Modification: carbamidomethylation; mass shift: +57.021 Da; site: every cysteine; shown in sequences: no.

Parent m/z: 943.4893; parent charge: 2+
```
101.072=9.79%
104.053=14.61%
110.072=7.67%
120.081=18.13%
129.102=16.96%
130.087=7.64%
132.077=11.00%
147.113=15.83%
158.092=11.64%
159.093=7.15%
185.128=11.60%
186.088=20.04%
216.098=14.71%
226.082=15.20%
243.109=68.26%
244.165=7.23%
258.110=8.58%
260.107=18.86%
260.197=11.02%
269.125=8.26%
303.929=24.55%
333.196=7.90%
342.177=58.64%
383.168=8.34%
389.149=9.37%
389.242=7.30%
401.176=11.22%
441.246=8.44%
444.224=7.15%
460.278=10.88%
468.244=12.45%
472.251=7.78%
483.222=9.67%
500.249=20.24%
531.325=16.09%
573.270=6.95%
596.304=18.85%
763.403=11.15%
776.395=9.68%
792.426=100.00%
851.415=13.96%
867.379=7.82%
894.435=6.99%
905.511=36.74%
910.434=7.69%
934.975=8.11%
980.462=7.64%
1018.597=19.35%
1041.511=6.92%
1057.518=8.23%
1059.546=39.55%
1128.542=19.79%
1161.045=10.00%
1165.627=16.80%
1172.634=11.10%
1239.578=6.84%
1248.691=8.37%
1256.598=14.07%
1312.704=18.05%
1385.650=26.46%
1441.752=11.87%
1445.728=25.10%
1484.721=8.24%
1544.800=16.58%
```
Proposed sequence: NQVVGSELPMNWWVVK (90%); or LAMQEFM(ox)ILPVGASSFK selected as M+1 (5%)
The fragments do not clearly separate these candidates.
Mods: none
Chemical formula: C87H132N22O23S
Calculated monoisotopic mass: 1884.9556 Da
Precursor error: +4.5 ppm
Explained intensity: 33%
Bond coverage: 7 of 15
Observed mass: 1884.964 Da
Fragment ions (first sequence): 147.113 (y1) | 531.325 (y4) | 1059.546 (y8) | 1172.634 (y9) | 1445.728 (y12) | 1544.800 (y13) | 243.109 (b2) | 342.177 (b3) | 441.246 (b4) | 129.102 (y1-H2O) | 130.087 (y1-NH3) | 226.082 (b2-NH3) | 934.975 (prec-NH3 2+) | 101.072 (Imm-Q) | 104.053 (Imm-M) | 159.093 (Imm-W)
Probably co-isolated: NATNVEQSFMTMAAEIK (2+, m/z 942.95): 186.088 (b2) | 260.197 (y2) | 389.242 (y3) | 401.176 (b4) | 460.278 (y4) | 500.249 (b5) | 763.403 (y7) | 1041.511 (y9) | 1128.542 (y10) | 1256.598 (y11) | 1385.650 (y12) | 1484.721 (y13)

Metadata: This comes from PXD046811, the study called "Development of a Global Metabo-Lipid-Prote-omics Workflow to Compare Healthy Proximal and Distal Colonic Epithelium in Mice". Source organism: Mus musculus. Recorded for this sample: genotype: wild type; health: healthy. Proteolysis: trypsin. Mass spectrometer: Q Exactive HF-X. Fragmentation method: HCD.